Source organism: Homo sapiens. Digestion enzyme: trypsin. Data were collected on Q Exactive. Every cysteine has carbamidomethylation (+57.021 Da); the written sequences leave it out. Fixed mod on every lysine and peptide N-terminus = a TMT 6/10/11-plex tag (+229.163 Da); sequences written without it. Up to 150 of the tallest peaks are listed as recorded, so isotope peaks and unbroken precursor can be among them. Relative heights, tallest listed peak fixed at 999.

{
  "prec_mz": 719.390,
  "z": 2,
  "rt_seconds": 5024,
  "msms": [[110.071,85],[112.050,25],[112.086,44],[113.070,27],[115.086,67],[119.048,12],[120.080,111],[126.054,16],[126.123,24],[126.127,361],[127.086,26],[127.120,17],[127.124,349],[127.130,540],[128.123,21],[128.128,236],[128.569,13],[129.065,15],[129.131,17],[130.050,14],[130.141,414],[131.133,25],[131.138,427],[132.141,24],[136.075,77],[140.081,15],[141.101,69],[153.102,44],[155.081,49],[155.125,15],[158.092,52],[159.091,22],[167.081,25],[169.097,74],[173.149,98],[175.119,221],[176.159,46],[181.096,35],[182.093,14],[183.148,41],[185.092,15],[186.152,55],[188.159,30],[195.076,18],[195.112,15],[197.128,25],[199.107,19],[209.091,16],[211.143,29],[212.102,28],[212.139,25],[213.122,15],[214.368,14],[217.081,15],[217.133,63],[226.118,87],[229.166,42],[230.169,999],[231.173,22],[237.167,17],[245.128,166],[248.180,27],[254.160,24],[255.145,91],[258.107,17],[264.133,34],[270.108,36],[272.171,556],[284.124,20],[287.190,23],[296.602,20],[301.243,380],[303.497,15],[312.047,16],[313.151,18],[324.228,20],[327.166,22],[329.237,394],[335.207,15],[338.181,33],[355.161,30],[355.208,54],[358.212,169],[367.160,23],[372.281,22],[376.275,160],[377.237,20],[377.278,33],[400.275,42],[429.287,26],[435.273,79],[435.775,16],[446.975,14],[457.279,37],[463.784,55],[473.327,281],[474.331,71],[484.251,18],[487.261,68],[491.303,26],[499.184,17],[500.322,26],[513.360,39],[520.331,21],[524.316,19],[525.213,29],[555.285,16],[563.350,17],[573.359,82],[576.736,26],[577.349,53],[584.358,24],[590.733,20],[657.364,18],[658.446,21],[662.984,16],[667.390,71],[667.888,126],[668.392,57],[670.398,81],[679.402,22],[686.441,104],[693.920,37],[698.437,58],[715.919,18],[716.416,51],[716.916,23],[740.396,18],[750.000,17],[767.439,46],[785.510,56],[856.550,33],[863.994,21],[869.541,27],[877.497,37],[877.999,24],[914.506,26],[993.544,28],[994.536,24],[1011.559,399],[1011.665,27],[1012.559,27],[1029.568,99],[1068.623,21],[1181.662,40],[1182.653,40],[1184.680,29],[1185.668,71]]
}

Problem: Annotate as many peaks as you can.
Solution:
m/z 112.086: imm(R-NH3)
m/z 120.080: imm(F)
m/z 126.123: tag reporter
m/z 126.127: tag reporter
m/z 127.120: tag reporter
m/z 127.124: tag reporter
m/z 127.130: tag reporter
m/z 128.123: tag reporter
m/z 128.128: tag reporter
m/z 129.131: tag reporter
m/z 130.141: tag reporter
m/z 131.133: tag reporter
m/z 131.138: tag reporter
m/z 132.141: tag reporter iso1
m/z 158.092: y1-NH3
m/z 175.119: y1
m/z 230.169: whole tag
m/z 231.173: whole tag iso1
m/z 254.160: y2-H2O
m/z 255.145: y2-NH3
m/z 272.171: y2
m/z 301.243: a1
m/z 329.237: b1
m/z 355.208: y3-H3PO4
m/z 358.212: PFL internal
m/z 457.279: PFLV internal
m/z 484.251: y4-H3PO4
m/z 555.285: y5-H3PO4
m/z 573.359: b3
m/z 658.446: a4
m/z 670.398: p-H3PO4^2
m/z 686.441: b4
m/z 767.439: y7-H3PO4
m/z 785.510: b5
m/z 856.550: b6
m/z 914.506: y8-H3PO4
m/z 1011.559: y9-H3PO4
m/z 1012.559: y9-H3PO4 iso1
m/z 1068.623: b8-H3PO4

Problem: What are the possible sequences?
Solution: {"VPFLVAET[Phospho]PR": "99%"}

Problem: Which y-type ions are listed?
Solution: y1 and y2.

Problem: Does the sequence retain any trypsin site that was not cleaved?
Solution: The peptide contains none.

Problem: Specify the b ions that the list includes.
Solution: b1, b3, b4, b5 and b6.

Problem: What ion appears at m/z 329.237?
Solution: m/z 329.237 is due to b1, that is, the first residue (V), charge 1+.